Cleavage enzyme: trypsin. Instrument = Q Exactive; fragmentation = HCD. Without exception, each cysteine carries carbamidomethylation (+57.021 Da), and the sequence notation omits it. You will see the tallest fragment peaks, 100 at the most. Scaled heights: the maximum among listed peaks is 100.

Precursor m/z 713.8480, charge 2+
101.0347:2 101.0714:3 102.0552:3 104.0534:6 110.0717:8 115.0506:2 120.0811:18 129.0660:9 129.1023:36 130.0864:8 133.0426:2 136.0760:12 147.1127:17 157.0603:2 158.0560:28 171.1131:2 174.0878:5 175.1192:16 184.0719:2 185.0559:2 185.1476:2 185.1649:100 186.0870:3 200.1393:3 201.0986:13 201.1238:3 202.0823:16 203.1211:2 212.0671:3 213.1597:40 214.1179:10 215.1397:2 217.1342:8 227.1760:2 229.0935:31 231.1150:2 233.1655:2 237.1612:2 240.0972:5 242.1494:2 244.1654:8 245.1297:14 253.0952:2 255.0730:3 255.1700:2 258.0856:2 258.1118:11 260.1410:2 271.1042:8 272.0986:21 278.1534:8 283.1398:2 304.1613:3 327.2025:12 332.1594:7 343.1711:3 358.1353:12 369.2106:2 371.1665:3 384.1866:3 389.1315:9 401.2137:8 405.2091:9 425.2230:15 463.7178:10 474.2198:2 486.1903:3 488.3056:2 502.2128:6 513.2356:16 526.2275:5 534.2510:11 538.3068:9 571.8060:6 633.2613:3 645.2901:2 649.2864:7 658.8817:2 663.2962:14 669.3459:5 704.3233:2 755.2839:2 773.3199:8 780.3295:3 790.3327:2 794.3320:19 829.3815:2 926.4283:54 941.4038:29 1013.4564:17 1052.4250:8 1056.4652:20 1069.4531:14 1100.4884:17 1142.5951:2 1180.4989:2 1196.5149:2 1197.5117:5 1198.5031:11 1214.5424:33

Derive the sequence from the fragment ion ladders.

Precursor neutral mass is 1425.681 Da (m/z 713.8480, charge state 2+).

Reading the y ions from the C-terminus, with water plus a proton (19.018) as the start:
y1 147.1127: +128.0949 = K
y2 278.1534: +131.0407 = M
y3 425.2230: +147.0696 = F
y4 538.3068: +113.0838 = L/I
y5 669.3459: +131.0391 = M
y6 829.3815: +160.0356 = C(+57.02)
y7 926.4283: +97.0468 = P
y8 1013.4564: +87.0281 = S
y9 1100.4884: +87.0320 = S
y10 1214.5424: +114.0540 = N
MH+ minus the last y ion: 212.15 = a gap consistent with L/I + V

b ions, from the N-terminus, starting at a proton (1.007):
b2 213.1597: +212.1524 = a gap consistent with L/I + V
b3 327.2025: +114.0428 = N

So far the sequence reads [212.1524]NSSPCMLFMK, with masses in place of the unread parts. L stands for leucine or isoleucine, which have the same mass.

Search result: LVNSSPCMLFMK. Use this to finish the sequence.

212.1524 Da is LV, whose residues add up to 212.152.
Peptide mass: 1425.682 Da (calculated).

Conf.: 99%
Assigned peaks: 147.1127 -> y1; 278.1534 -> y2; 425.2230 -> y3; 538.3068 -> y4; 669.3459 -> y5; 829.3815 -> y6; 926.4283 -> y7; 463.7178 -> y7++; 1013.4564 -> y8; 1100.4884 -> y9; 1214.5424 -> y10; 213.1597 -> b2; 327.2025 -> b3; 129.1023 -> y1-H2O; 130.0864 -> y1-NH3; 260.1410 -> y2-H2O; 1196.5149 -> y10-H2O; 1197.5117 -> y10-NH3; 185.1649 -> a2; 389.1315 -> int(PCM); 502.2128 -> int(PCML); 649.2864 -> int(PCMLF); 780.3295 -> int(PCMLFM); 104.0534 -> immonium M; 120.0811 -> immonium F; 133.0426 -> immonium C(cam)